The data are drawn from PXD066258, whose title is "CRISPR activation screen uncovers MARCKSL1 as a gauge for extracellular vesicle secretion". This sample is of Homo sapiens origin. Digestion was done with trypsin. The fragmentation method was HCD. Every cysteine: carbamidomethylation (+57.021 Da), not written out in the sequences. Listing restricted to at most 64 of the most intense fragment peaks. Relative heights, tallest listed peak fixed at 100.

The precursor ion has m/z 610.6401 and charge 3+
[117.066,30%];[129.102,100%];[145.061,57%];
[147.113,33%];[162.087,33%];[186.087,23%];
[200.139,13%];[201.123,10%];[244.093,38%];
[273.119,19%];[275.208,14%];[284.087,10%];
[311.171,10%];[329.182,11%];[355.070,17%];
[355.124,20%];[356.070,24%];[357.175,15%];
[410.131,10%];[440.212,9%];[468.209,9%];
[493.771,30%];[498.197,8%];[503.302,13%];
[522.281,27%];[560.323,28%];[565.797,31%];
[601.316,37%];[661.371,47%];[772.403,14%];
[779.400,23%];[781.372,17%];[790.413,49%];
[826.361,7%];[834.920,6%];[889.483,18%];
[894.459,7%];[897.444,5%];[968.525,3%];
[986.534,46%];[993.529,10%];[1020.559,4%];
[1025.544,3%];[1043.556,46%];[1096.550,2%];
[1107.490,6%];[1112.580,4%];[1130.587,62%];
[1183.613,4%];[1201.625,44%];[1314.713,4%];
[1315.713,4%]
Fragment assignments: 147.113 is y1 +K; 275.208 is y2 +K; 503.302 is y4 +PM; 560.323 is y5 +G; 661.371 is y6 +T; 790.413 is y7 +E; 889.483 is y8 +V; 986.534 is y9 +P; 493.771 is y9 2+; 1043.556 is y10 +G; 522.281 is y10 2+; 1130.587 is y11 +S; 565.797 is y11 2+; 1201.625 is y12 +A; 601.316 is y12 2+; 1314.713 is y13 +L; 779.400 is y16 2+ +GDA; 145.061 is b2 +SG; 273.119 is b3 +Q; 129.102 is y1-H2O; 772.403 is y7-H2O; 968.525 is y9-H2O; 1025.544 is y10-H2O; 1112.580 is y11-H2O; 1183.613 is y12-H2O; 834.920 is y17-NH3 2+; 498.197 is b6-H2O; 826.361 is b10-H2O; 117.066 is a2; 186.087 is int GQ; 244.093 is int GDA; 329.182 is int LASG; 357.175 is int GDAL; 1315.713 is y13 isotope
Top candidate: SGQGDALASGPVETGPMKK [99%]
Formula: C76H128N22O28S
Monoisotopic mass: 1828.8989 Da
Error: -0.2 ppm
Matched intensity: 81%
Species: Homo sapiens
Measured neutral mass: 1828.898 Da